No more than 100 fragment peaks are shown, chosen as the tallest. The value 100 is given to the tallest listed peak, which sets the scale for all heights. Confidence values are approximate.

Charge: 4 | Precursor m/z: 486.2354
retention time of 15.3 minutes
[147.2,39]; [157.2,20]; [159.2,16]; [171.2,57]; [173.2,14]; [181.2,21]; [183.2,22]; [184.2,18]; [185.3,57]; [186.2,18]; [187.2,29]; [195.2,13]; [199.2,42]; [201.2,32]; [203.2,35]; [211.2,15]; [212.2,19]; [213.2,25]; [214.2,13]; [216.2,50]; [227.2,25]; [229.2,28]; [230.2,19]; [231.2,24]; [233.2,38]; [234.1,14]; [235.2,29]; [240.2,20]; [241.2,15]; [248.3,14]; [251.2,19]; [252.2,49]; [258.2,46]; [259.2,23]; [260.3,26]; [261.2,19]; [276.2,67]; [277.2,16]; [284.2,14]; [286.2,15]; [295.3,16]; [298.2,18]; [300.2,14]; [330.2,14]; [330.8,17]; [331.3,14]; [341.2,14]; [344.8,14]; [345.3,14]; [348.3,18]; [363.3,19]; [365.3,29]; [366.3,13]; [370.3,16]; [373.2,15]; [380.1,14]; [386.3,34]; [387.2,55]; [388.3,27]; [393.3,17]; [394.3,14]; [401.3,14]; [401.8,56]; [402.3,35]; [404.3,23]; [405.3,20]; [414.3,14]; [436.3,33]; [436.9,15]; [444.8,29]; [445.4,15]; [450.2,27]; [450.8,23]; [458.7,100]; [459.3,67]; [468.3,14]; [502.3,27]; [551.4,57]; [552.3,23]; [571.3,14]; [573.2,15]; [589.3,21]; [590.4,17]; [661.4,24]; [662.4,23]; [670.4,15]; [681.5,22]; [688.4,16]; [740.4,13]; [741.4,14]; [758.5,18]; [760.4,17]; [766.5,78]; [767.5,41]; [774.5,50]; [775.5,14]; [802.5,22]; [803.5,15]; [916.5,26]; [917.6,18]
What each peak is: 147.2 = y1, 276.2 = y2, 404.3 = y3, 551.4 = y4, 766.5 = y6, 252.2 = b2, 365.3 = b3, 183.2 = b3^2+, 502.3 = b4, 589.3 = b5, 295.3 = b5^2+, 688.4 = b6, 344.8 = b6^2+, 802.5 = b7, 401.8 = b7^2+, 916.5 = b8, 458.7 = b8^2+, 661.4 = y5-H2O, 235.2 = b2-NH3, 348.3 = b3-NH3, 670.4 = b6-H2O, 552.3 = y4 isotope, 767.5 = y6 isotope, 803.5 = b7 isotope, 917.6 = b8 isotope
Proposed sequence: NHLHSVNNPYSQFQEK [0.99]
Modifications: none
Elemental formula: C85H124N26O27
Monoisotopic mass: 1940.9129 Da
Error: -0.2 ppm
Share of listed intensity explained: 33%
Bonds covered: 12 of 15
Source protein: Sterol carrier protein 2 (408904, A0A7M7H2V0)
Location: 180-195
Taxon: Apis mellifera
Neutral mass: 1940.912 Da
Order not fixed by the main ion series: N1-H2, P9-Y10, S11-Q12

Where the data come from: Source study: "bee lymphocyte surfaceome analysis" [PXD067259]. The material is from Apis mellifera. Sample conditions: material: hemocytes; extract: cell-surface tryptic shaving peptides. Protease: trypsin. The spectra come from Orbitrap Exploris 240, and fragmentation was by HCD. Fragment masses are of low resolution, good to about 0.5 m/z.